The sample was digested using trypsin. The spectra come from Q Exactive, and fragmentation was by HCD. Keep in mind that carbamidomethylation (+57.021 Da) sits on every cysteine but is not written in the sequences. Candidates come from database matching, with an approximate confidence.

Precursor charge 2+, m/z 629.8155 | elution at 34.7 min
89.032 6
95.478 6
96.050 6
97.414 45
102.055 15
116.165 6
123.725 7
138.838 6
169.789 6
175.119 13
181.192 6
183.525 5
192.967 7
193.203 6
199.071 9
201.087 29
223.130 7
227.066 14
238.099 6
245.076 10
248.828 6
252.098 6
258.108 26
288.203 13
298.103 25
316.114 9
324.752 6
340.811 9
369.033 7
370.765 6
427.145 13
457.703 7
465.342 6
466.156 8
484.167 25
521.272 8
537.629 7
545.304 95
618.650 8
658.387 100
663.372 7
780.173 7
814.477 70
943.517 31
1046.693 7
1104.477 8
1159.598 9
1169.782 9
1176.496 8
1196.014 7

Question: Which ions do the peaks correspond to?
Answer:
175.119	y1
288.203	y2
545.304	y5
658.387	y6
814.477	y8
943.517	y9
245.076	b2
316.114	b3
227.066	b2-H2O
298.103	b3-H2O
427.145	b4-H2O
484.167	b5-H2O
102.055	a1
201.087	internal AE
258.108	internal AEG

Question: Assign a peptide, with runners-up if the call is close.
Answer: EDAEGVIGAELR
Chance of being right: 99%

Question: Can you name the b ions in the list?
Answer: b2 and b3.

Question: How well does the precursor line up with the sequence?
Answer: Calculated m/z: 629.8173; error: -2.9 ppm.